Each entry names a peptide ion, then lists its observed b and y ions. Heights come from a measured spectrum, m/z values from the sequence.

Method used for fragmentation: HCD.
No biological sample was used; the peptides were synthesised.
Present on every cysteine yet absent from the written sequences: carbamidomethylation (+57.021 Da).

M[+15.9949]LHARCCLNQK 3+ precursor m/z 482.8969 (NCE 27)
147.113: 90 "y_1"
261.127: 90 "b_2"
313.166: 30 "b_5++"
389.214: 30 "y_3"
398.186: 60 "b_3"
473.196: 50 "b_7++"
489.734: 70 "y_7++"
525.253: 290 "y_8++"
529.738: 120 "b_8++"
586.760: 230 "b_9++"
593.782: 999 "y_9++"
650.324: 180 "y_10++"

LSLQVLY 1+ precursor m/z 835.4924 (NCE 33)
182.081: 80 "y_1"
201.123: 470 "b_2"
295.165: 170 "y_2"
314.207: 160 "b_3"
442.266: 999 "b_4"
541.334: 809 "b_5"
654.419: 110 "b_6"

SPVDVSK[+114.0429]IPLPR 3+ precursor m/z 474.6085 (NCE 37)
175.119: 60 "y_1"
185.092: 90 "b_2"
241.658: 60 "y_4++"
272.172: 190 "y_2"
284.160: 50 "b_3"
385.256: 60 "y_3"
399.187: 170 "b_4"
482.309: 999 "y_4"
498.256: 100 "b_5"
585.288: 30 "b_6"
595.393: 60 "y_5"
827.426: 20 "b_7"
924.562: 20 "y_7"

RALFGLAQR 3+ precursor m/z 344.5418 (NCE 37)
175.119: 569 "y_1"
187.611: 10 "y_3++"
228.146: 310 "b_2"
303.178: 280 "y_2"
341.230: 789 "b_3"
374.215: 999 "y_3"
487.299: 160 "y_4"
488.298: 230 "b_4"
544.320: 370 "y_5"
545.319: 689 "b_5"
658.404: 30 "b_6"
691.389: 20 "y_6"

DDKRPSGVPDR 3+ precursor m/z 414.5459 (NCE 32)
175.119: 440 "y_1"
194.103: 340 "y_3++"
231.061: 40 "b_2"
258.132: 20 "b_4++"
290.146: 100 "y_2"
364.190: 30 "y_7++"
378.685: 20 "b_7++"
387.199: 999 "y_3"
428.220: 30 "b_8++"
442.241: 190 "y_8++"
486.267: 20 "y_4"
506.288: 450 "y_9++"
515.257: 30 "b_4"
534.259: 10 "b_10++"
543.289: 60 "y_5"
563.802: 130 "y_10++"
630.321: 50 "y_6"
727.373: 100 "y_7"
756.363: 90 "b_7"
855.432: 30 "b_8"

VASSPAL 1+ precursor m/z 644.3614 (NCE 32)
171.113: 110 "b_2"
203.139: 70 "y_2"
258.145: 30 "b_3"
300.192: 999 "y_3"
345.177: 30 "b_4"
387.224: 130 "y_4"
442.230: 20 "b_5"
474.256: 10 "y_5"
513.267: 20 "b_6"

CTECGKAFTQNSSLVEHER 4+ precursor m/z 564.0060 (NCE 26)
175.119: 40 "y_1"
221.114: 40 "y_3++"
262.086: 170 "b_2"
285.635: 40 "y_4++"
304.162: 50 "y_2"
335.169: 130 "y_5++"
391.128: 60 "b_3"
391.711: 60 "y_6++"
404.160: 40 "b_7++"
433.881: 30 "y_11+++"
435.227: 70 "y_7++"
441.220: 130 "y_3"
477.694: 40 "b_8++"
478.743: 110 "y_8++"
482.904: 999 "y_12+++"
528.218: 60 "b_9++"
535.765: 180 "y_9++"
551.159: 30 "b_4"
568.288: 140 "y_15+++"
570.263: 360 "y_4"
592.247: 70 "b_10++"
599.794: 110 "y_10++"
621.632: 250 "y_16+++"
649.269: 40 "b_11++"
650.318: 220 "y_11++"
664.646: 450 "y_17+++"
669.331: 350 "y_5"
692.785: 40 "b_12++"
698.329: 200 "y_18+++"
723.852: 460 "y_12++"
736.301: 50 "b_13++"
759.371: 80 "y_13++"
782.416: 130 "y_6"
792.843: 30 "b_14++"
807.312: 40 "b_7"
851.929: 20 "y_15++"
869.448: 110 "y_7"
954.381: 30 "b_8"
956.480: 40 "y_8"
1070.522: 20 "y_9"

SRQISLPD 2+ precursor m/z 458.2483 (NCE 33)
231.098: 999 "y_2"
244.140: 20 "b_2"
286.661: 20 "b_5++"
344.182: 20 "y_3"
372.199: 40 "b_3"
485.283: 40 "b_4"
572.315: 270 "b_5"
685.399: 500 "b_6"

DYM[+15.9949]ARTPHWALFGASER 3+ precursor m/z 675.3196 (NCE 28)
175.119: 110 "y_1"
279.098: 50 "b_2"
377.663: 30 "b_6++"
391.194: 40 "y_3"
426.133: 30 "b_3"
426.189: 20 "b_7++"
462.231: 80 "y_4"
494.719: 829 "b_8++"
518.764: 70 "y_9++"
519.252: 549 "y_5"
587.294: 30 "y_10++"
587.759: 529 "b_9++"
623.277: 999 "b_10++"
635.820: 40 "y_11++"
653.271: 30 "b_5"
666.321: 979 "y_6"
679.819: 460 "b_11++"
753.353: 100 "b_12++"
754.319: 120 "b_6"
764.394: 40 "y_13++"
779.405: 799 "y_7"
781.864: 60 "b_13++"
799.913: 110 "y_14++"
817.383: 10 "b_14++"
850.442: 799 "y_8"
873.431: 130 "y_15++"
925.420: 70 "b_16++"
988.431: 410 "b_8"
1036.521: 360 "y_9"
1173.580: 20 "y_10"